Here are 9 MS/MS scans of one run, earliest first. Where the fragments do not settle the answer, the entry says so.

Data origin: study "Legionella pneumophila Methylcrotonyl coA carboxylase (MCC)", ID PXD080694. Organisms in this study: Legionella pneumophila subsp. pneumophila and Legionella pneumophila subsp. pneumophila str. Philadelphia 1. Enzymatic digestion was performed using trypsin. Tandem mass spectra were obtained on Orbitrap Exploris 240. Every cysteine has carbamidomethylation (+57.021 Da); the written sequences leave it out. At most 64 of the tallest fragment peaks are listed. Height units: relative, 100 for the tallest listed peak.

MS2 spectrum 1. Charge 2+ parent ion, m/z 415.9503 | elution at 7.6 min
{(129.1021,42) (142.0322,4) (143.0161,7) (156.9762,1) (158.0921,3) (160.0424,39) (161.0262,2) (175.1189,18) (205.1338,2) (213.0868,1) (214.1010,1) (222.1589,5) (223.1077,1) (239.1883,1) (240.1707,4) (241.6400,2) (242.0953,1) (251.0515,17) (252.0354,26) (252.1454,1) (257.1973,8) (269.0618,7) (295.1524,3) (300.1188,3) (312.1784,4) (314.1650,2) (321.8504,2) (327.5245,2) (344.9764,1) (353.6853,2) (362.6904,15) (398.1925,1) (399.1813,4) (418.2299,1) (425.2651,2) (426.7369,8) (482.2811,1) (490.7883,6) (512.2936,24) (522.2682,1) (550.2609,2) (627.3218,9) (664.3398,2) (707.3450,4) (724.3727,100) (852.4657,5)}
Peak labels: -
Candidate: no confident match
Neutral mass: 829.886 Da

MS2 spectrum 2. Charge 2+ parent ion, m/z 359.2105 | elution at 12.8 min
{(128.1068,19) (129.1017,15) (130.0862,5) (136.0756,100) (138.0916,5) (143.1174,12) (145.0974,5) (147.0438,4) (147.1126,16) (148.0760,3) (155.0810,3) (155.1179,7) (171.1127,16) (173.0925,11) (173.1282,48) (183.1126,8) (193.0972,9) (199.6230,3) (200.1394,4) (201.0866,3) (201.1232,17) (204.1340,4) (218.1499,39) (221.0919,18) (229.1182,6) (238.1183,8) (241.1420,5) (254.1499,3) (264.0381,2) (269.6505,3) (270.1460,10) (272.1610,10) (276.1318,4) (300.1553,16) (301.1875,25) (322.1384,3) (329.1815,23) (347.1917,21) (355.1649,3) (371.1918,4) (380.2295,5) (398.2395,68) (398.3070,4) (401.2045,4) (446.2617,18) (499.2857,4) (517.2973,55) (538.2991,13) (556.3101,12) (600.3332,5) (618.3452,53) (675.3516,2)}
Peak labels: y(1)-H2O = 129.10, y(1)-NH3 = 130.09, int. AV-CO = 143.12, int. TA-CO = 145.10, y(1) = 147.11, int. TA-H2O = 155.08, int. AV = 171.11, int. TA = 173.09, a(2) = 173.13, b(2)-H2O = 183.11, y(2)-H2O = 200.14, int. EA = 201.09, b(2) = 201.12, y(2) = 218.15, int. VE = 229.12, b(3)-H2O = 254.15, b(3) = 272.16, int. AVE = 300.16, y(3)-H2O = 329.18, y(3) = 347.19, int. AVEA = 371.19, int. TAVE = 401.20, y(4) = 446.26, y(5)-H2O = 499.29, y(5) = 517.30, y(6)-H2O = 600.33, y(6) = 618.35
Candidate: VTAVEAK
Reliability: 95%
Runners-up: none found
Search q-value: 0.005 | Taxon: Legionella pneumophila | Neutral mass: 716.406 Da
Likely interfering peptide: YGTPPGK, charge 2, m/z 360.19; its peaks: y(2) = 204.13, b(2) = 221.09, y(3) = 301.19, b(3) = 322.14, y(4) = 398.24, y(6) = 556.31

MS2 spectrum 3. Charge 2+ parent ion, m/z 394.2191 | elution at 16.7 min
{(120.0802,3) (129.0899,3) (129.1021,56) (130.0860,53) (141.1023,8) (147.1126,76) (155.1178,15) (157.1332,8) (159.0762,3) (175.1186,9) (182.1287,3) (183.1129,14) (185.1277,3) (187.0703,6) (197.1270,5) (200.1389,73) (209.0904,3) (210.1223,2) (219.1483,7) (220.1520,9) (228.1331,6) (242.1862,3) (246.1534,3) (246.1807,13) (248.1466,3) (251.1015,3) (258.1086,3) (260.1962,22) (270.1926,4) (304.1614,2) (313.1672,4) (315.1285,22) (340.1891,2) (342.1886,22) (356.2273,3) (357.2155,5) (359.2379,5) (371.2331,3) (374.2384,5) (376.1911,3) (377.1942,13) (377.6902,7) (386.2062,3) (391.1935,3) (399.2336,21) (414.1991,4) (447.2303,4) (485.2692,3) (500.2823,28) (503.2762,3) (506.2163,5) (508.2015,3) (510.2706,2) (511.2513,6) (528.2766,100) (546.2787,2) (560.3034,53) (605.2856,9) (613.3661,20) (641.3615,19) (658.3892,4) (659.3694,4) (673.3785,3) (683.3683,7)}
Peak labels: y(1)-H2O = 129.10, y(1)-NH3 = 130.09, y(1) = 147.11, a(2) = 200.14, b(2)-H2O = 210.12, b(2) = 228.13, y(2) = 246.18, int. GEQ = 315.13, y(3)-H2O = 356.23, y(3)-NH3 = 357.22, y(3) = 374.24, b(4) = 414.20, y(4)-H2O = 485.27, y(4) = 503.28, y(5) = 560.30, y(6) = 673.38
Candidate: NIGEQVK
Reliability: 95%
Runners-up: none found
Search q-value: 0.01 | Taxon: Legionella pneumophila | Neutral mass: 786.424 Da

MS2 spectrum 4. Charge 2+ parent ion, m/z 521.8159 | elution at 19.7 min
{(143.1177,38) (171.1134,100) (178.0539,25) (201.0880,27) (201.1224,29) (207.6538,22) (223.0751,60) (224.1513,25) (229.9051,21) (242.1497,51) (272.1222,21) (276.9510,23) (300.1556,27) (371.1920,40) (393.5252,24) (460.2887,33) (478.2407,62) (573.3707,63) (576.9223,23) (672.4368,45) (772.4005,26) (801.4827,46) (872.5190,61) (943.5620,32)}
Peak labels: a(1) = 143.12, b(1) = 171.11, int. AE = 201.09, b(2) = 242.15, b(3) = 371.19, y(6) = 672.44, y(7) = 801.48, y(8) = 872.52
Candidate: [Acetyl]-KAEITLGLR
Reliability: 25%
Runners-up: K[Acetyl]AEITLGLR, 15%; something unlisted, 60%
Positional isomers that this scan does not fully resolve.
Neutral mass: 1041.617 Da

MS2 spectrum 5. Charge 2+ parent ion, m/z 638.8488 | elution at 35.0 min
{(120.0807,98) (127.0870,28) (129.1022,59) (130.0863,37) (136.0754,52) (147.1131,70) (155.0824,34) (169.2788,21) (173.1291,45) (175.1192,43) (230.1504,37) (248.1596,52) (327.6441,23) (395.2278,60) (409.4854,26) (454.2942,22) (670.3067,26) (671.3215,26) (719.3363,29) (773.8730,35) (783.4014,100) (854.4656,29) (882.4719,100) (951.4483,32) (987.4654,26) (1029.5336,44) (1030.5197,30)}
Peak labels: imm F = 120.08, y(1)-H2O = 129.10, y(1)-NH3 = 130.09, y(1) = 147.11, y(2)-H2O = 230.15, y(2) = 248.16, y(3) = 395.23, b(6) = 670.31, b(7) = 783.40, a(8) = 854.47, b(8) = 882.47, b(9) = 1029.53
Candidate: RPDETALVFTK
Reliability: 90%
Runners-up: none found
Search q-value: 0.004 | Taxon: Legionella pneumophila | Neutral mass: 1275.683 Da

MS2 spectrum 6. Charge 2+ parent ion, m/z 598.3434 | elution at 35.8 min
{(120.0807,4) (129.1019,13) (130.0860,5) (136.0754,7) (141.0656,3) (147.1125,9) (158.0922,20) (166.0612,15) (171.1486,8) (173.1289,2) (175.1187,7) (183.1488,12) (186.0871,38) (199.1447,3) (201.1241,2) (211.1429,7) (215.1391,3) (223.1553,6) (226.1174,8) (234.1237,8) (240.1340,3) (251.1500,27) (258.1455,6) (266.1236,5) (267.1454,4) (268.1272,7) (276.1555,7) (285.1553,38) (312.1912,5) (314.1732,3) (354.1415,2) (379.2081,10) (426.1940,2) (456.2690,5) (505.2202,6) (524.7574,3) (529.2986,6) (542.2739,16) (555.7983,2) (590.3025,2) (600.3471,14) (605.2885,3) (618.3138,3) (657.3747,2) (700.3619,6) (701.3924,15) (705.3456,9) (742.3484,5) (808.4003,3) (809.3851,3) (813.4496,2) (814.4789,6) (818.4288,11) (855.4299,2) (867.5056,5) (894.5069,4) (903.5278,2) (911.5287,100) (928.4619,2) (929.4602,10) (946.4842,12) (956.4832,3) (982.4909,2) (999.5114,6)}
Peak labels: a(2) = 158.09, y(1) = 175.12, int. PI-CO = 183.15, b(2) = 186.09, int. PI = 211.14, int. IT = 215.14, b(3)-H2O = 267.15, b(3)-NH3 = 268.13, b(3) = 285.16, int. PIT = 312.19, y(8)^2 = 456.27, y(5) = 600.35, y(6) = 701.39, y(7) = 814.48, y(8)-NH3 = 894.51, y(8) = 911.53
Candidate: NAVPITPTLNR
Reliability: 95%
Runners-up: none found
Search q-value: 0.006 | Taxon: Bos taurus | Neutral mass: 1194.672 Da
Likely interfering peptide: IHQISLGGDEK, charge 2, m/z 598.82; its peaks: y(1) = 147.11, b(2) = 251.15, y(2) = 276.16, b(3) = 379.21, y(7) = 705.35, y(8) = 818.43, y(9) = 946.48

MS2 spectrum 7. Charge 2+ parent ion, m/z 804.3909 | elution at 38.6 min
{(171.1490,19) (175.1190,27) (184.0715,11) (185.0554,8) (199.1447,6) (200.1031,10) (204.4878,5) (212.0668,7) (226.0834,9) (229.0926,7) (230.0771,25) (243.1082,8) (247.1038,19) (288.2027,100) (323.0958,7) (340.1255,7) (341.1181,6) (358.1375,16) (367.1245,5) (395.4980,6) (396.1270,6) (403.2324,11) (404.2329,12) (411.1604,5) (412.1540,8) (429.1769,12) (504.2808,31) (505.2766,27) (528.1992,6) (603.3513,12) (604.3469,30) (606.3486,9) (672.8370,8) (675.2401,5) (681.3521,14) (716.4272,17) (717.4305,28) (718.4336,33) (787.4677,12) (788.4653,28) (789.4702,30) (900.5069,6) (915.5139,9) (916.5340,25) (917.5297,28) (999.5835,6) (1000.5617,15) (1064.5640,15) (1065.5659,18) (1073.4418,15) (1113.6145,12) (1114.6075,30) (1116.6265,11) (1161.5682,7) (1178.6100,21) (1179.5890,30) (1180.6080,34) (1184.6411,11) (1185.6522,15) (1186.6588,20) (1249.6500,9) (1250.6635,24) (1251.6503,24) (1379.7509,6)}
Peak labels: -
Candidate: no confident match
Neutral mass: 1606.767 Da

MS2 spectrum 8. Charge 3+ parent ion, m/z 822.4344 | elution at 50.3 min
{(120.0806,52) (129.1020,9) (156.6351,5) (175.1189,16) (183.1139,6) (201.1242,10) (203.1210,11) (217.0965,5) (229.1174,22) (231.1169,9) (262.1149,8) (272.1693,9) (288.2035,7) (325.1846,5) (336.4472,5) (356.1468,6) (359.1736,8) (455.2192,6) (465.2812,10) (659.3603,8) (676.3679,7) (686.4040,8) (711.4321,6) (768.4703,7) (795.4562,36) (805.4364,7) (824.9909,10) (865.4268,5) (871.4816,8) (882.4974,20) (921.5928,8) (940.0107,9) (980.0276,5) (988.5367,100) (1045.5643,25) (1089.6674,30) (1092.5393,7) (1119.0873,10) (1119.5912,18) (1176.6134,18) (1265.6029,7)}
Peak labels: -
Candidate: unassigned
Neutral mass: 2464.281 Da

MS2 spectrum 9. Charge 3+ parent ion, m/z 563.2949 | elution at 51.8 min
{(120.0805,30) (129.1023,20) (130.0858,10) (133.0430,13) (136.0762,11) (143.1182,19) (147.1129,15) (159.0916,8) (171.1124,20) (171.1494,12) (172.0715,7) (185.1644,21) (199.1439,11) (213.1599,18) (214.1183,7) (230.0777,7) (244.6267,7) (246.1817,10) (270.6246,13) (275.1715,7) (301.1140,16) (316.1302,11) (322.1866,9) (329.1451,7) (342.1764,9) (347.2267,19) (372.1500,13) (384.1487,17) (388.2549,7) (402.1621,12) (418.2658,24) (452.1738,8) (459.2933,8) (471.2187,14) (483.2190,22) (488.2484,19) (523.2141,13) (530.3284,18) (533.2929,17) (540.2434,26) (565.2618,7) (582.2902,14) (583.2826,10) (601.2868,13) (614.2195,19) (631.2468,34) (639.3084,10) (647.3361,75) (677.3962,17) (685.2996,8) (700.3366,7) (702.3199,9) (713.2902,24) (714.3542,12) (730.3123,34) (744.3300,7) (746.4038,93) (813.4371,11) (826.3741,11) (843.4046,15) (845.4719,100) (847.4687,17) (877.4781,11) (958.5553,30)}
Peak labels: y(1)-H2O = 129.10, y(1)-NH3 = 130.09, imm C(cam) = 133.04, a(2) = 143.12, y(1) = 147.11, b(2) = 171.11, int. VV-CO = 171.15, int. GN = 172.07, int. VI-CO = 185.16, int. VV = 199.14, int. VI = 213.16, int. VN = 214.12, int. ND = 230.08, y(2) = 246.18, int. GNE = 301.11, int. VND = 329.15, b(4) = 342.18, y(3) = 347.23, int. AGNE = 372.15, int. NDAT = 402.16, y(4) = 418.27, b(5) = 471.22, y(5) = 533.29, b(6)-NH3 = 614.22, b(6) = 631.25, y(6) = 647.34, a(7) = 702.32, b(7)-NH3 = 713.29, b(7) = 730.31, y(7) = 746.40, b(8)-NH3 = 826.37, b(8) = 843.40, y(8) = 845.47, y(9) = 958.56
Candidate: VAGNECVIVVNDATVK
Reliability: 99%
Runners-up: none found
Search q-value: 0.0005 | Taxon: Legionella pneumophila | Neutral mass: 1686.863 Da